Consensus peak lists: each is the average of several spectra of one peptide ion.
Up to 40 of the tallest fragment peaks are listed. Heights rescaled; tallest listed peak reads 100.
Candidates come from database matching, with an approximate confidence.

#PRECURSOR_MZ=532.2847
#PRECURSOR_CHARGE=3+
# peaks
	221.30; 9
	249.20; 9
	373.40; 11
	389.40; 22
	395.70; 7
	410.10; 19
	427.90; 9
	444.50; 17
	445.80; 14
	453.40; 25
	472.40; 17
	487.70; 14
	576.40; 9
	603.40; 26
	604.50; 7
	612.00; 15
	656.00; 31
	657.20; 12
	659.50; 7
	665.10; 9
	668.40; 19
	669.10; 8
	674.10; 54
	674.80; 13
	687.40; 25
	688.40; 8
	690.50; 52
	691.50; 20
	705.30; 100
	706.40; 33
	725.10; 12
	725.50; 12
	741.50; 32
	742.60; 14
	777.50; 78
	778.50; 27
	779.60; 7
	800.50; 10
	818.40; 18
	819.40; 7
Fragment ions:
| m/z | ion |
|---|---|
| 373.40 | y3 |
| 472.40 | y4 |
| 603.40 | y5 |
| 690.50 | y6 |
| 777.50 | y7 |
| 389.40 | y7^2+ |
| 445.80 | y8^2+ |
| 674.10 | y12^2+ |
| 249.20 | b2 |
| 576.40 | b5 |
| 705.30 | b6 |
| 818.40 | b7 |
| 453.40 | b8^2+ |
| 612.00 | b11^2+ |
| 668.40 | b12^2+ |
| 725.10 | b13^2+ |
| 687.40 | b6-18 |
| 659.50 | b12-18^2+ |
| 604.50 | y5 isotope |
| 688.40 | b6-18 isotope |
| 691.50 | y6 isotope |
| 706.40 | b6 isotope |
| 778.50 | y7 isotope |
| 819.40 | b7 isotope |
Possible peptides:
1) TFTPEEISSMVLLK	0.99
Modifications: none; Molecular formula: C72H119N15O23S; Calculated mass: 1593.8324 Da; Source protein: Probable heat shock protein ssa1 (ssa1, Q10265); Stretches of unproven order: T1-F2, T3-E5

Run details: The sample was sourced from Schizosaccharomyces pombe. Spectra were acquired by CID fragmentation. Fragment masses are of low resolution, good to about 0.5 m/z.